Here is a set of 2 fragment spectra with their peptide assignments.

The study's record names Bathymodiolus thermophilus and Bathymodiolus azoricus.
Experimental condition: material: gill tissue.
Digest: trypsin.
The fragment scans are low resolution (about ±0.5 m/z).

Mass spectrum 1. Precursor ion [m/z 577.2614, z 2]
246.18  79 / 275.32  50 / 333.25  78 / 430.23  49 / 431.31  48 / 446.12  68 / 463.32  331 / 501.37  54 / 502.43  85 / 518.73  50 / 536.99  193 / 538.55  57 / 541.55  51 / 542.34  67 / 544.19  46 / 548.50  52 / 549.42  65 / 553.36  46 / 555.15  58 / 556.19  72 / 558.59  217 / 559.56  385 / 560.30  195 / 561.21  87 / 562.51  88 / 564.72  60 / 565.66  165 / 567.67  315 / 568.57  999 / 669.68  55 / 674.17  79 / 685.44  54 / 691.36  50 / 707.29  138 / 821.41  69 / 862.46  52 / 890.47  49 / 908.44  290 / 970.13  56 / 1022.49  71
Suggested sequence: MNSNMIGMQK (confidence 95%)
Peaks accounted for: b2 (246.18), y2 (275.32), b3 (333.25), b4-NH3 (430.23), y4 (463.32), b5-H2O (560.30), p-H2O 2+ (568.57), b6-NH3 (674.17), b6 (691.36), y6 (707.29), y7 (821.41), b8-NH3 (862.46), y8-H2O (890.47), y8 (908.44), y9 (1022.49)

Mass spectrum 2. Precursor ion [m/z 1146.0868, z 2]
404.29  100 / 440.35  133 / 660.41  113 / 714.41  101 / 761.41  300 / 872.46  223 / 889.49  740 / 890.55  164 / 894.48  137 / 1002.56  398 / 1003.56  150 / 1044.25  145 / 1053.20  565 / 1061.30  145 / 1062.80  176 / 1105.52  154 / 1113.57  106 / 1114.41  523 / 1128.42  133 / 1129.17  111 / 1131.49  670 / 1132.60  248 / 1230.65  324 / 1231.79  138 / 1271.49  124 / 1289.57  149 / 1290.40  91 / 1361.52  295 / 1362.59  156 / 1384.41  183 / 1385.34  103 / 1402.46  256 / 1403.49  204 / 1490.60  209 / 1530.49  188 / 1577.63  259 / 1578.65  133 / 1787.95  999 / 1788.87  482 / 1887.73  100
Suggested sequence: SVGM(ox)LPLSEMVEIQTNAAGVTK (confidence 99%)
Peaks accounted for: y4 (404.29), y7 (660.41), b7 (714.41), y8 (761.41), y9-NH3 (872.46), y9 (889.49), y9 isotope (890.55), y17 2+ (894.48), y10 (1002.56), y10 isotope (1003.56), y20 2+ (1053.20), b10 (1061.30), y11-H2O (1113.57), y11-NH3 (1114.41), y11 (1131.49), y11 isotope (1132.60), y12 (1230.65), y12 isotope (1231.79), b12-H2O (1271.49), b12 (1289.57), b12 isotope (1290.40), y13 (1361.52), y13 isotope (1362.59), b13-H2O (1384.41), b13-H2O isotope (1385.34), b13 (1402.46), b13 isotope (1403.49), y14 (1490.60), b14 (1530.49), y15 (1577.63), y15 isotope (1578.65), y17 (1787.95), y17 isotope (1788.87), b18 (1887.73)